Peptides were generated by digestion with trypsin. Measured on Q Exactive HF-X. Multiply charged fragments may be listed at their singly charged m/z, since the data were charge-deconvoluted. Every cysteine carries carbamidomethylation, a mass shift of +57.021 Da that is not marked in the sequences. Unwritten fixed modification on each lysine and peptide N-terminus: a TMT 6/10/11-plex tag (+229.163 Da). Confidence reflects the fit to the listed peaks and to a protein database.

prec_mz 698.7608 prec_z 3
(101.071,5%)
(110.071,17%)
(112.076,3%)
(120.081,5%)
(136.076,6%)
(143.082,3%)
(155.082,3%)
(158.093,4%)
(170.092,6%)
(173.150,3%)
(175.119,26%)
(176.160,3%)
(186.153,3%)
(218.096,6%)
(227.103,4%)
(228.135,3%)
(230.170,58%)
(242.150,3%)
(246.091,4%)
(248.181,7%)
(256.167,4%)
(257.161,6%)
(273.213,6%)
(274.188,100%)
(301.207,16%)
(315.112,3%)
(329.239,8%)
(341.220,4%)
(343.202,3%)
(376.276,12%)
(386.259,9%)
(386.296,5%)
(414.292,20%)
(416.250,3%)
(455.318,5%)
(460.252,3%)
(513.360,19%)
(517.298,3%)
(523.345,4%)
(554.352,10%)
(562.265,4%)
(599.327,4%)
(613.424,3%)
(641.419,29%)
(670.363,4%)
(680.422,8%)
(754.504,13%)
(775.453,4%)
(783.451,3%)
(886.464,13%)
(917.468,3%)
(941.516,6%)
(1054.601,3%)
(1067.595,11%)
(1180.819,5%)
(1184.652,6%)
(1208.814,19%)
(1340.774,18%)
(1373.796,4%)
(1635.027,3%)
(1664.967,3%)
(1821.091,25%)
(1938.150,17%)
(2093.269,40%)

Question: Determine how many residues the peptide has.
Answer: 15 residues.

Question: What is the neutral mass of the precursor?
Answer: Neutral mass = 3 × (m/z − 1.00728) = 2093.261 Da.

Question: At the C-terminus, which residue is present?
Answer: R, that is, arginine.

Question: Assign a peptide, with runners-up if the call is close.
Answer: ALVQLPKPLSEADVR
Confidence in the match: near certain

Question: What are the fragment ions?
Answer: y2 274.188, cleaved tag 230.170, b4 641.419, y1 175.119, b13 1821.091, b2 414.292, b3 513.360, b7 1208.814, y10 1340.774, b1 301.207, b5 754.504, y8 886.464, a1 273.213, y2-NH3 257.161, immonium Q 101.071, a7 1180.819, int PK 455.318, a2 386.296, int LVQ 341.220, y1-NH3 158.093, y4 460.252, b11 1635.027, a4 613.424, int QL 242.150, int VQ 228.135

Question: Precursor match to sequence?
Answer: Theoretical m/z = 698.7611, thus error = -0.4 ppm.

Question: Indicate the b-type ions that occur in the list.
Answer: b1, b2, b3, b4, b5, b7, b11 and b13.

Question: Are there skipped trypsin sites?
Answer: No.